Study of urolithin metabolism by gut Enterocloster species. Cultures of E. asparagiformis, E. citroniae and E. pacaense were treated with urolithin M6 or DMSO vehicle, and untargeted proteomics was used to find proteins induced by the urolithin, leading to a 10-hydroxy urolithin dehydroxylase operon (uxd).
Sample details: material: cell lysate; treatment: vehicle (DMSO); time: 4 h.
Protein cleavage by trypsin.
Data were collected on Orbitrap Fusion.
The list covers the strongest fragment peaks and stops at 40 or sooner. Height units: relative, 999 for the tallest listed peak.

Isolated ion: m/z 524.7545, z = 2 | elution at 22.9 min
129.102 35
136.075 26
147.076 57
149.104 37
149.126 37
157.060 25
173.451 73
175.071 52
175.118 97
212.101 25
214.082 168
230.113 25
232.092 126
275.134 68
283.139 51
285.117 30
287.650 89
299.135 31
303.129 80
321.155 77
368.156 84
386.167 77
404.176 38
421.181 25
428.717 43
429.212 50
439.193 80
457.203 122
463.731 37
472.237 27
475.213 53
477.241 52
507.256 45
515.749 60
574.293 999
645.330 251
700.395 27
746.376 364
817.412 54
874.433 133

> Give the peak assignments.
175.118 = y1 +R; 477.241 = y5; 574.293 = y6 +P; 287.650 = y6^2; 645.330 = y7 +A; 746.376 = y8 +T; 817.412 = y9 +A; 874.433 = y10 +G; 175.071 = b2 +SS; 232.092 = b3 +G; 303.129 = b4 +A; 404.176 = b5 +T; 475.213 = b6 +A; 428.717 = y10-H2O^2; 429.212 = y10-NH3^2; 157.060 = b2-H2O; 214.082 = b3-H2O; 285.117 = b4-H2O; 386.167 = b5-H2O; 457.203 = b6-H2O; 147.076 = a2; 275.134 = a4; 515.749 = precursor-H2O^2; 212.101 = int GAT-H2O; 230.113 = int GAT; 299.135 = int PGSG

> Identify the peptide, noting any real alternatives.
1. SSGATAPGSGTR - confident

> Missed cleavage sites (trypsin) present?
None present.

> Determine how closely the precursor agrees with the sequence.
Error in ppm: -0.1 (calculated m/z 524.7545).

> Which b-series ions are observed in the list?
b2, b3, b4, b5 and b6.

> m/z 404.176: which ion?
What appears at m/z 404.176 is b5, namely the first 5 residues (SSGAT), charge 1+.